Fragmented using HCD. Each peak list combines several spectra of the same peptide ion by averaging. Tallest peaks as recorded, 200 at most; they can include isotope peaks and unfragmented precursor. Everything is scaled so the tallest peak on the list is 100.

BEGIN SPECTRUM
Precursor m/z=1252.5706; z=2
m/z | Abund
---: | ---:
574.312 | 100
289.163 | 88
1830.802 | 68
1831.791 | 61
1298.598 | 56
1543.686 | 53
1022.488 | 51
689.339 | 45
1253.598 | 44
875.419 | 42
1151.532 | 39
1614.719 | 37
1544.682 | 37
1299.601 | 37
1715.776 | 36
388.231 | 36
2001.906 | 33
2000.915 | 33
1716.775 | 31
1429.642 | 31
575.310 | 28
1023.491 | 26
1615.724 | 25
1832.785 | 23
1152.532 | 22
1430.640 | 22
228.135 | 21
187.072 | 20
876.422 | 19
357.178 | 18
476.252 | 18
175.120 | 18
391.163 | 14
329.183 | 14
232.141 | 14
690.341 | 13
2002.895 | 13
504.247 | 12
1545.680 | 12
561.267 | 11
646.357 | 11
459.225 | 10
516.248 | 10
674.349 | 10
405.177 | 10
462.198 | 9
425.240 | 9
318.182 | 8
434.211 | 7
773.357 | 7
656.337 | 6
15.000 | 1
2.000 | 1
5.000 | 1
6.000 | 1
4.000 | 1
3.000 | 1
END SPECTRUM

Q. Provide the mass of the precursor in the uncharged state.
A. 2503.127 Da = 2 × (m/z − 1.00728).

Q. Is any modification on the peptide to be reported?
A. Negative.

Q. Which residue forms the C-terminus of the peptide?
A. The residue is arginine (R).

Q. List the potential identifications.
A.
- AVGEFGIDTANMFEFWDWVGGR | very high, 99%

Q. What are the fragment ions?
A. 175.120 is y1 | 187.072 is internal GE | 228.135 is b3 | 232.141 is y2 | 289.163 is y3 | 318.182 is internal FGI | 329.183 is a4 | 357.178 is b4 | 388.231 is y4 | 391.163 is internal GEFG | 476.252 is a5 | 504.247 is b5 | 561.267 is b6 | 574.312 is y5 | 575.310 is y5 iso1 | 646.357 is a7 | 656.337 is b7-18 | 674.349 is b7 | 689.339 is y6 | 690.341 is y6 iso1 | 875.419 is y7 | 876.422 is y7 iso1 | 1022.488 is y8 | 1023.491 is y8 iso1 | 1151.532 is y9 | 1152.532 is y9 iso1 | 1298.598 is y10 | 1299.601 is y10 iso1 | 1429.642 is y11 | 1430.640 is y11 iso1 | 1543.686 is y12 | 1544.682 is y12 iso1 | 1545.680 is y12 iso2 | 1614.719 is y13 | 1615.724 is y13 iso1 | 1715.776 is y14 | 1716.775 is y14 iso1 | 1830.802 is y15 | 1831.791 is y15 iso1 | 1832.785 is y15 iso2 | 2000.915 is y17 | 2001.906 is y17 iso1 | 2002.895 is y17 iso2

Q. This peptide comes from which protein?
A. Glucose-6-phosphate isomerase (pgi, P0A6T1), residues 249 to 270.

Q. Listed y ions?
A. y1, y2, y3, y4, y5, y6, y7, y8, y9, y10, y11, y12, y13, y14, y15 and y17.